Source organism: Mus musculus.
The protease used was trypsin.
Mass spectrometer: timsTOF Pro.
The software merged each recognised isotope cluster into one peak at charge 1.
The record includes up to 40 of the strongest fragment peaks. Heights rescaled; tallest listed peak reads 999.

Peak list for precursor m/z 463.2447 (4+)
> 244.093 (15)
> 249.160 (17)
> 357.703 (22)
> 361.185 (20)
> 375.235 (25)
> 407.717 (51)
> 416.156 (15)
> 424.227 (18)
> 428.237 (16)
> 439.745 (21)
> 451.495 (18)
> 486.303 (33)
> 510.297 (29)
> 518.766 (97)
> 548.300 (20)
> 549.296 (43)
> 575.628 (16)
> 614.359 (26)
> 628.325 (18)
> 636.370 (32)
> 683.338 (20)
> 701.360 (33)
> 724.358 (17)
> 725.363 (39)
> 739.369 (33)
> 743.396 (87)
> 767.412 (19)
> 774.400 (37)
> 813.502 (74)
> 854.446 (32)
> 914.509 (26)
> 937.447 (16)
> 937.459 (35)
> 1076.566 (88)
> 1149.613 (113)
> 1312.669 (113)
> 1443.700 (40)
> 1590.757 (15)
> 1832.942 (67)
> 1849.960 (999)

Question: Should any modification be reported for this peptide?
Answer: Yes, report carbamidomethylation on C9.

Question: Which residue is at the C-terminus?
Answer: K (lysine).

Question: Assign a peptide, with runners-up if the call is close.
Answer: RLHMYIVYC[+57.0215]QNKPK
Confidence: secure, 99%
Close rivals: nothing close

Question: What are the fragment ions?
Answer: 407.717 [b6^2], 486.303 [y4], 518.766 [y8^2], 614.359 [y5], 683.338 [b5-18], 701.360 [b5], 774.400 [y6], 937.459 [y7], 1076.566 [b8], 1149.613 [y9], 1312.669 [y10], 1443.700 [y11], 1849.960 [precursor]

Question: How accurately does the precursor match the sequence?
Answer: Error +0.3 ppm vs. calculated m/z 463.2446.

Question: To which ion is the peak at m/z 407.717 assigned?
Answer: The ion b6^2 accounts for m/z 407.717: the first 6 residues (RLHMYI), charge 2+.

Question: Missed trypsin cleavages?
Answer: It contains 1, located after R1.